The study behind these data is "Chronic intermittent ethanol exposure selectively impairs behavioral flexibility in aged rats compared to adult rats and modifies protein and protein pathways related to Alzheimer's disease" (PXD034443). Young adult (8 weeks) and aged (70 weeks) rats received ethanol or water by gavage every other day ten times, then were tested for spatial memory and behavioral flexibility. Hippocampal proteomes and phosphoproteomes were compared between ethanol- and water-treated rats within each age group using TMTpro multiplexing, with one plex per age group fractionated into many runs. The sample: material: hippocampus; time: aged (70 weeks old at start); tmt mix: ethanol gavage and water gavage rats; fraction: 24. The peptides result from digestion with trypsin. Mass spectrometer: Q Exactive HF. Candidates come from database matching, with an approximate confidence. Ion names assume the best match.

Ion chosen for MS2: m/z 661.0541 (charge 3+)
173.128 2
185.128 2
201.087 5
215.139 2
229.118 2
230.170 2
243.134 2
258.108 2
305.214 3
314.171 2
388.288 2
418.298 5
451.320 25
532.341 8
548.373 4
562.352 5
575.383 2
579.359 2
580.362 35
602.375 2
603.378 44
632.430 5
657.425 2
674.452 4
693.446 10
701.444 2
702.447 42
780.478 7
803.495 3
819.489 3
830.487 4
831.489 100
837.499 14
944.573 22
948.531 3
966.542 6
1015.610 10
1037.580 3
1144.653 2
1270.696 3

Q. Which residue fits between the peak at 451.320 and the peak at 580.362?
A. Delta = 129.042; match: glutamate (E) (residue mass 129.043).

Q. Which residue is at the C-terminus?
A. Lysine, written K.

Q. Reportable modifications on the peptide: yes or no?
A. Yes, modified as follows: a TMTpro tag on the N-terminus and a TMTpro tag on K13.

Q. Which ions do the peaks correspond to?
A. 831.49 = b5+, 603.38 = b3+, 702.45 = b4+, 580.36 = y2+, 451.32 = y1+, 944.57 = b6+, 837.50 = y5+, 1015.61 = b7+, 693.45 = y3+, 532.34 = b2+, 780.48 = y4+, 966.54 = y6+, 201.09 = int(AE), 418.30 = b1+, 562.35 = y2-H2O+, 674.45 = a4+, 305.21 = cleaved tag, 1270.70 = b10-H2O+, 1037.58 = y7+, 819.49 = y5-H2O+, 948.53 = y6-H2O+, 803.50 = a5+, 185.13 = int(LA), 243.13 = int(EL), 575.38 = a3+, 215.14 = int(EL-CO), 1144.65 = b8+, 258.11 = int(AEG), 229.12 = int(VE), 314.17 = int(ELA)

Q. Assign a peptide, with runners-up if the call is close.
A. [+304.2071]-INAVELAEGSLEK[+304.2071] (prob. 0.99)